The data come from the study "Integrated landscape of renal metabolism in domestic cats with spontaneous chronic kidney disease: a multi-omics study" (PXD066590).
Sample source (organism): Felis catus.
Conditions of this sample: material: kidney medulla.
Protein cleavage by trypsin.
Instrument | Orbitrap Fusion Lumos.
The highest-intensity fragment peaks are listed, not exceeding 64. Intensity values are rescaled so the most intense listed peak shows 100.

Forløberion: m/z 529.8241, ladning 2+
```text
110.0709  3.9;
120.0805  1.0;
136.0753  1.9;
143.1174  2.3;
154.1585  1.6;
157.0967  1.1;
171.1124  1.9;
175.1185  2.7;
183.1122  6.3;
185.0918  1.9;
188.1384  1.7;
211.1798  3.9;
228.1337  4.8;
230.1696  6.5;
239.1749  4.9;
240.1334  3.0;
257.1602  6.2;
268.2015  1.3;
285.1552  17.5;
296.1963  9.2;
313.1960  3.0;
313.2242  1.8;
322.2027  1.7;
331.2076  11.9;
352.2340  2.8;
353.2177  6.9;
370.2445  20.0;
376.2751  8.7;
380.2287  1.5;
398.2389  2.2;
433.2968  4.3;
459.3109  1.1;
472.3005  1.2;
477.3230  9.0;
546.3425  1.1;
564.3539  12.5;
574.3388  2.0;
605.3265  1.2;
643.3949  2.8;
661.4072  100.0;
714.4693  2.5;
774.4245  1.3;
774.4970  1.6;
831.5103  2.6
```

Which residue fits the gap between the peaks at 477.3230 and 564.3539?
The gap comes to 87.0309. The residue that fits is serine (S), residue mass 87.0320.

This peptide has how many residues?
Peptide length = 9 residues.

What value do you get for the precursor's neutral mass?
1057.634 Da, found by subtracting 1.00728 from the m/z and multiplying the difference by 2.

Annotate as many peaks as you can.
internal-GL-CO = 143.1174, internal-PS-CO = 157.0967, internal-GL = 171.1124, internal-PS = 185.0918, b(3) = 228.1337, intact tag = 230.1696, a(4) = 257.1602, b(4) = 285.1552, y(4)-H2O++ = 322.2027, y(4)++ = 331.2076, a(5) = 370.2445, y(1) = 376.2751, b(5)-H2O = 380.2287, b(5) = 398.2389, y(2)-H2O = 459.3109, y(2) = 477.3230, y(3)-H2O = 546.3425, y(3) = 564.3539, y(4)-H2O = 643.3949, y(4) = 661.4072, y(5) = 774.4970, y(6) = 831.5103

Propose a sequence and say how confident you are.
GGLGLPSTK(tmt)
Conf.: very strong, 99%

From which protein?
Ubiquinol-cytochrome c reductase core protein 2 (UQCRC2, A0ABI7YQ76), residues 242 to 250.

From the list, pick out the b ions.
b3, b4 and b5.

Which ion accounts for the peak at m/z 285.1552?
Peak m/z 285.1552 -> b(4): the first 4 residues (GGLG), charge 1+.

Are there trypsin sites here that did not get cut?
Zero missed sites.